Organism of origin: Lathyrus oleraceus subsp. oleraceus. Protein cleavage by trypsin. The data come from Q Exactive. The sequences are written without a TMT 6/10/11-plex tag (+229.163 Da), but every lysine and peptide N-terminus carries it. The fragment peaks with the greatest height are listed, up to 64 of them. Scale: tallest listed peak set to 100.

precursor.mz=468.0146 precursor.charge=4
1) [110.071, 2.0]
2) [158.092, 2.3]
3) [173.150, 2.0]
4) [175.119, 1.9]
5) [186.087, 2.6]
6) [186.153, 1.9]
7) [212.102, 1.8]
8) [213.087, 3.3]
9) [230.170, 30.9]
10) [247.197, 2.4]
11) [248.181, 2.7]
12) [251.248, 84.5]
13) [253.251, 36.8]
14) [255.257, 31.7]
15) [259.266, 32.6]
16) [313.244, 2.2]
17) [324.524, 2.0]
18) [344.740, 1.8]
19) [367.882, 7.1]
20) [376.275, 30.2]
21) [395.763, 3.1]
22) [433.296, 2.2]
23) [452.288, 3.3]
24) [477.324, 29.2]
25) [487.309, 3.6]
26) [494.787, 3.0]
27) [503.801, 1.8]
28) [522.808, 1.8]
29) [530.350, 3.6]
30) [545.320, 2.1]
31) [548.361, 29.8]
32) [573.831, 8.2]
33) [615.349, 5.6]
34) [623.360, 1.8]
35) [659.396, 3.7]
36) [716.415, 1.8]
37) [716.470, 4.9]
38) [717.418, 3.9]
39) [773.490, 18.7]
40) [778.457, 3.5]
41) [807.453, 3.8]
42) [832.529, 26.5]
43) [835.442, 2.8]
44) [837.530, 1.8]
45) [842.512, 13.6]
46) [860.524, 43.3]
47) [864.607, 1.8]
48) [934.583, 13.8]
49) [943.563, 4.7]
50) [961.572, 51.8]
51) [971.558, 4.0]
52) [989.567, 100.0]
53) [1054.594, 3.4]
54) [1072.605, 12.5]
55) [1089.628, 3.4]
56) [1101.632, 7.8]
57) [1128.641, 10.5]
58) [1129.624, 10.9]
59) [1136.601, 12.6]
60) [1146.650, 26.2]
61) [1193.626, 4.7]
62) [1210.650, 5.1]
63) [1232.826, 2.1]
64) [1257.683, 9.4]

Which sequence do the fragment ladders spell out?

With m/z 468.0146 and charge 4+, the precursor has a neutral mass of 1868.029 Da.

y series, read from the C-terminus, beginning at water plus a proton (19.018):
y1 376.275: +357.257 = K(+229.16)
y2 477.324: +101.049 = T
y3 548.361: +71.037 = A
Last y ion to MH+: 1320.68 = residues left unassigned

The b-ion series, read from the N-terminus, with a start of 1.007 (one proton):
b2 716.470: +715.463 = possibly E + K(+229.16), after taking off the terminal +229.16
b3 773.490: +57.020 = G
b4 860.524: +87.034 = S
b5 989.567: +129.043 = E
b6 1136.601: +147.034 = M(+15.99)
b7 1193.626: +57.025 = G

From b 1193.626, y 548.361 and the neutral mass: 128.06 = Q

These steps get as far as [715.463 Da]GSEM[Oxidation]GQATK, leaving the gaps open.

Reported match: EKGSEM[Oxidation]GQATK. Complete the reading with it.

[TMT6plex]-EK[TMT6plex] weighs 715.463, for the gap of 715.463.
Peptide mass: 1868.028 Da (calculated).

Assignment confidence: 99%
Interpreted peaks:
| m/z | ion |
|---|---|
| 230.170 | tag ion |
| 376.275 | y1 |
| 477.324 | y2 |
| 530.350 | y3-H2O |
| 548.361 | y3 |
| 659.396 | y4-NH3 |
| 716.415 | y5-NH3 |
| 716.470 | b2 |
| 773.490 | b3 |
| 832.529 | a4 |
| 842.512 | b4-H2O |
| 860.524 | b4 |
| 961.572 | a5 |
| 971.558 | b5-H2O |
| 989.567 | b5 |
| 1072.605 | b6-CH4SO |
| 1129.624 | b7-CH4SO |
| 1136.601 | b6 |
| 1193.626 | b7 |
| 1257.683 | b8-CH4SO |